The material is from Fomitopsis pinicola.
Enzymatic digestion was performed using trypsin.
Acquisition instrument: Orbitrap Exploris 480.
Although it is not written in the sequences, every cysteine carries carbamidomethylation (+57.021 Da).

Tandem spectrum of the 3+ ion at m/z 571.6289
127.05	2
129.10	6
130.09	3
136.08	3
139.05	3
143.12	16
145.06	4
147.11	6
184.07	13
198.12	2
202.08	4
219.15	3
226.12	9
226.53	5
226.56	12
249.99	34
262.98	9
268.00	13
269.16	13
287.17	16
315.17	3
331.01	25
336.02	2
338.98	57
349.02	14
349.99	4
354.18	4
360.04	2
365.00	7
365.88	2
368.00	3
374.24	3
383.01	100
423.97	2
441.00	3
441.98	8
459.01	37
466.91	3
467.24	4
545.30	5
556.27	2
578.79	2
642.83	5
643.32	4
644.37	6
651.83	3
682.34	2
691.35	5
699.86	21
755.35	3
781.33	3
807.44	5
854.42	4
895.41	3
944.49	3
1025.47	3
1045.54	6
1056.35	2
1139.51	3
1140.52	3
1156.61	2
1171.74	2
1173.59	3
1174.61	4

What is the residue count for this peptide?
Residues: 16.

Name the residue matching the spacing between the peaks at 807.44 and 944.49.
Spacing 137.05 -> histidine (H), residue mass 137.06.

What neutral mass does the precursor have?
The expression (m/z − 1.00728) × 3 evaluates to 1711.865 Da.

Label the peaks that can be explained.
- 147.11: y_1 +K
- 374.24: y_3 +NI
- 545.30: y_5 +GN
- 644.37: y_6 +V
- 807.44: y_7 +Y
- 944.49: y_8 +H
- 1045.54: y_9 +T
- 699.86: y_12++ +PQQ
- 145.06: b_2 +GS
- 202.08: b_3 +G
- 315.17: b_4 +I
- 129.10: y_1-H2O
- 130.09: y_1-NH3
- 578.79: y_10-NH3++
- 691.35: y_12-NH3++
- 127.05: b_2-H2O
- 184.07: b_3-H2O
- 287.17: a_4
- 136.08: imm. Y

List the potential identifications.
GSGIPQQTHYVGNNIK [high]